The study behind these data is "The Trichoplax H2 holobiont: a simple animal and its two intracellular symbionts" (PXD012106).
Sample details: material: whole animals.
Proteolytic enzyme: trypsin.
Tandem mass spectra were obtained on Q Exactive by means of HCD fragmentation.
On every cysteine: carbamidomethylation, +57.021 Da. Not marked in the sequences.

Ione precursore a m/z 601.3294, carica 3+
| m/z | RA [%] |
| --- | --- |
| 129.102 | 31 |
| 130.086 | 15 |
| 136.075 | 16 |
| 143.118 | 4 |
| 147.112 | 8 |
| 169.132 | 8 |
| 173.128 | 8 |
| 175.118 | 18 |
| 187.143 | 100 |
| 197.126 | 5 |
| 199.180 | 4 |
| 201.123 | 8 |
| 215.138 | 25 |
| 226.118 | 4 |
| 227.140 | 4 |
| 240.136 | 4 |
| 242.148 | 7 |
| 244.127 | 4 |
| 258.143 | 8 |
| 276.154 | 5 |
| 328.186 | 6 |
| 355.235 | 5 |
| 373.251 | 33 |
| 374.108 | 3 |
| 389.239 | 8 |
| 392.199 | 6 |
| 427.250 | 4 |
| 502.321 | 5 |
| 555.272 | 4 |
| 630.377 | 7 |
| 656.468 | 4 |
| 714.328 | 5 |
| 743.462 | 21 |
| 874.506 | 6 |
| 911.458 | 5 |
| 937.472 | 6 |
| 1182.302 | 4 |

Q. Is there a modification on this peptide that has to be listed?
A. The answer is no.

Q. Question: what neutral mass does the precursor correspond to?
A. Subtract 1.00728 from the m/z and multiply the result by 3: 1800.966 Da.

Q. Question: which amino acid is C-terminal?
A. Lysine, i.e. K.

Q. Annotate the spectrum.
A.
m/z 147.112: y1+
m/z 276.154: y2+
m/z 389.239: y3+
m/z 502.321: y4+
m/z 630.377: y5+
m/z 743.462: y6+
m/z 874.506: y7+
m/z 215.138: b2+
m/z 129.102: y1-H2O+
m/z 130.086: y1-NH3+
m/z 258.143: y2-H2O+
m/z 197.126: b2-H2O+
m/z 555.272: b5-H2O+
m/z 392.199: b7-NH3++
m/z 187.143: a2+
m/z 242.148: int(LQ)
m/z 244.127: int(DK)
m/z 355.235: int(LQL)

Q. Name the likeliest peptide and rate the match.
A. TLDKDLNQMLQLIEK, probability 0.99

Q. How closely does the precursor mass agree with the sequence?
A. Expected m/z 601.3291; deviation +0.5 ppm.

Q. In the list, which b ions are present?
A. b2.